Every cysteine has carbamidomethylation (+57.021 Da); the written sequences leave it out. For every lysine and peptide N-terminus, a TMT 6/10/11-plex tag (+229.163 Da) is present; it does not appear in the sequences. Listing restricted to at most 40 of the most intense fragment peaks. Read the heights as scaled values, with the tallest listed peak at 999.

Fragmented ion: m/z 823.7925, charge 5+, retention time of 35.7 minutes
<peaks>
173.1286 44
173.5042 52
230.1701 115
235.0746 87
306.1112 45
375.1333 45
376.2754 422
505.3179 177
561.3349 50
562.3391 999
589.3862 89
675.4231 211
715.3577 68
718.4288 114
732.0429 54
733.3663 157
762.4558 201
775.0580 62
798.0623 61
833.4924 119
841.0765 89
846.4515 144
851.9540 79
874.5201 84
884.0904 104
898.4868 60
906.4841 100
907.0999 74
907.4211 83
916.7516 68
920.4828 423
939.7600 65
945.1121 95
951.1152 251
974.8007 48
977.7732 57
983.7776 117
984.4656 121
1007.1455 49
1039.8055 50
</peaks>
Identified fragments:
376.28: y_1
505.32: y_2
562.34: y_3
675.42: y_4
762.46: y_5
833.49: y_6
733.37: b_6
846.45: b_7
851.95: b_13++
920.48: b_14++
732.04: b_17+++
775.06: b_18+++
715.36: b_6-H2O
306.11: internal-M[+15.9949]AS
230.17: whole tag
ID: SSQGGSLPSEEKGHPQEESEESNVS[+79.9663]M[+15.9949]ASLGEK [35%]; else SSQGGSLPSEEKGHPQEESEES[+79.9663]NVSM[+15.9949]ASLGEK [30%]; else SSQGGSLPSEEKGHPQEES[+79.9663]EESNVSM[+15.9949]ASLGEK [25%]
The peaks do not settle the modification site.
Protein match: Secretogranin-1 (CHGB, P05060)
Neutral mass: 4113.926 Da

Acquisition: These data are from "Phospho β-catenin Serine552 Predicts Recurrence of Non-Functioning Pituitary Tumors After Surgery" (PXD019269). Organism(s): Homo sapiens. Phosphoproteomic comparison of non-functioning pituitary neuroendocrine tumours grouped as non-invasive/non-recurrent, invasive and recurrent, aiming to find phosphorylation markers of recurrence after surgery. Tumour lysates were pooled per subgroup, TMT 4-plex labelled, combined, fractionated into 12 fractions and each fraction run in duplicate. Sample details: material: pituitary tumour tissue; clinical group: non-functioning pituitary tumour; extract: TiO2 phosphopeptide enrichment; tmt channels: non-invasive/non-recurrent (126), invasive (127, 129), recurrent (130); fraction: bRPLC fraction 9. Cleavage enzyme: trypsin. MS instrument: LTQ Orbitrap | fragmentation: HCD.